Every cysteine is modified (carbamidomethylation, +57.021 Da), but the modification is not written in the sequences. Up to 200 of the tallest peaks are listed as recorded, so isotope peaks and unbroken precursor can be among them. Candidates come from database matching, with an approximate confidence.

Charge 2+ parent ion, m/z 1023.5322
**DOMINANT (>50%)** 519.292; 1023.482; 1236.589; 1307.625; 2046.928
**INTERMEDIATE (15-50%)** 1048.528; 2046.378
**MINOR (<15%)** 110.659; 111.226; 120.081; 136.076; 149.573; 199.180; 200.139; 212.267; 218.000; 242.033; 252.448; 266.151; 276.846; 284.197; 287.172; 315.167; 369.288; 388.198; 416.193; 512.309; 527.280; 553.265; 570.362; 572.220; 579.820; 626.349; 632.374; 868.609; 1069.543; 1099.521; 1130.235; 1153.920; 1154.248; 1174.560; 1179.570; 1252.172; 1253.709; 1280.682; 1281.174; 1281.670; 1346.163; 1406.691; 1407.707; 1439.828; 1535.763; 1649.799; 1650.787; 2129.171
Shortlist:
* IIGLDQVAGMS[Formyl]ETALPGAFK	toss-up
* IIGLDQVAGMSET[Formyl]ALPGAFK	toss-up
Protein match: Myosin-9 (Myh9, Q8VDD5)
Fragment ions for the first candidate: 120.081 (immonium F), 199.180 (a2), 284.197 (b3), 512.309 (b5), 519.292 (y5), 632.374 (y6), 1048.528 (y10), 1179.570 (y11), 1236.589 (y12), 1307.625 (y13), 1406.691 (y14), 1649.799 (y16)

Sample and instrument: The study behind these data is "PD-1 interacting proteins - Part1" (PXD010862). Derived from Mus musculus. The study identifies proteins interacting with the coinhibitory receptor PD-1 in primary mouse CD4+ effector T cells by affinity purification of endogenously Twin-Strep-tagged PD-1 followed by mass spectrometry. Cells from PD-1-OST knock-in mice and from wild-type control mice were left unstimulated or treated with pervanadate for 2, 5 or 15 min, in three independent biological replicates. Recorded for this sample: material: CD4+ effector T cells; extract: Strep-Tactin affinity purification of PD-1 complexes. The peptides result from digestion with trypsin. The experiment used Orbitrap Fusion Lumos as its mass spectrometer. The software merged each recognised isotope cluster into one peak at charge 1.